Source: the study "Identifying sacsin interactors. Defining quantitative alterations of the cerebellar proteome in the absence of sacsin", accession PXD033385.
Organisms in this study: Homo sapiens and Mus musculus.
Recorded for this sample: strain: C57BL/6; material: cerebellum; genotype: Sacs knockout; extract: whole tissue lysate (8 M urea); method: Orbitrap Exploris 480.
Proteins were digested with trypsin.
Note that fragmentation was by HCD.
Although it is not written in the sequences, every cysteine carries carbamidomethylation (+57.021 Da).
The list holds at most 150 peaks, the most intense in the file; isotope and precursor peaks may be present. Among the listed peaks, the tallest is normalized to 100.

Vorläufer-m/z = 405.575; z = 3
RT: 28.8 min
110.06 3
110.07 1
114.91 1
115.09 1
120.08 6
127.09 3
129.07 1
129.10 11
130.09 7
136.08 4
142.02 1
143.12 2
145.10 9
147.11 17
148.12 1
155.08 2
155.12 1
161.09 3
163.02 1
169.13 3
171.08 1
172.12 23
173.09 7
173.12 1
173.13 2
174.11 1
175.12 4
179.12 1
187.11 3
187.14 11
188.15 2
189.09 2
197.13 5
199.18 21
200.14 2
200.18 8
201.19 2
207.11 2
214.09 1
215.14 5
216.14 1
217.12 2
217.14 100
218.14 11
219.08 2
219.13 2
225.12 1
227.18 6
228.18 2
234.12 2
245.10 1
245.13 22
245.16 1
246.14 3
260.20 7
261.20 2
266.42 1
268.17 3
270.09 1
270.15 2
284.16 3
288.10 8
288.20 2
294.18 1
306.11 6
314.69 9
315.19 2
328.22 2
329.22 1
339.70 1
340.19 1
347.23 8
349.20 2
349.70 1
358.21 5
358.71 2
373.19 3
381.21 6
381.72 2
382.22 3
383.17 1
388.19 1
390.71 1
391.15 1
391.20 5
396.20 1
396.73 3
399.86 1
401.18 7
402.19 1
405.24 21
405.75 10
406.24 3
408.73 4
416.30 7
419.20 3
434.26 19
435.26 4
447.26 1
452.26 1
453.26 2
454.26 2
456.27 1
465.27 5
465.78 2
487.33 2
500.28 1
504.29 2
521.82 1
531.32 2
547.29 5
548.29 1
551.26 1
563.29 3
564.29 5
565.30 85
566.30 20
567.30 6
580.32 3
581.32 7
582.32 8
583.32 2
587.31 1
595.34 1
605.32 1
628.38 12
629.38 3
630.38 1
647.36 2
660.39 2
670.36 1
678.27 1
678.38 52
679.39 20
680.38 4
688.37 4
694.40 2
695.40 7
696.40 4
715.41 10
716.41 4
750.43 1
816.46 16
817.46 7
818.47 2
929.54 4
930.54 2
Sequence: ATILTSPDLRK
Match confidence: 0.98
PTMs: none; Backbone bonds with an ion: 8 of 10; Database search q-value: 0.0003; From protein: Aspartate aminotransferase, mitochondrial (Got2, P05202); Species: Mus musculus; Peptide ends: one end was not made by the enzyme; Stretches of unproven order: A1-T2, L9-R10
Ions assigned: y1 at 147.11 | y3 at 416.30 | y4 at 531.32 | y5 at 628.38 | y5(2+) at 314.69 | y6 at 715.41 | y6(2+) at 358.21 | y7 at 816.46 | y7(2+) at 408.73 | y8 at 929.54 | y8(2+) at 465.27 | y9(2+) at 521.82 | b2 at 173.09 | y1-18 at 129.10 | y1-17 at 130.09 | y3-17(2+) at 200.14 | y6-18(2+) at 349.20 | y8-18(2+) at 456.27 | b2-18 at 155.08 | b3-18 at 268.17 | a2 at 145.10 | y1 13C at 148.12 | y5(2+) 13C at 315.19 | y6-18(2+) 13C at 349.70 | y6(2+) 13C at 358.71 | y8(2+) 13C at 465.78 | y5 13C at 629.38 | y6 13C at 716.41 | y7 13C at 817.46 | y8 13C at 930.54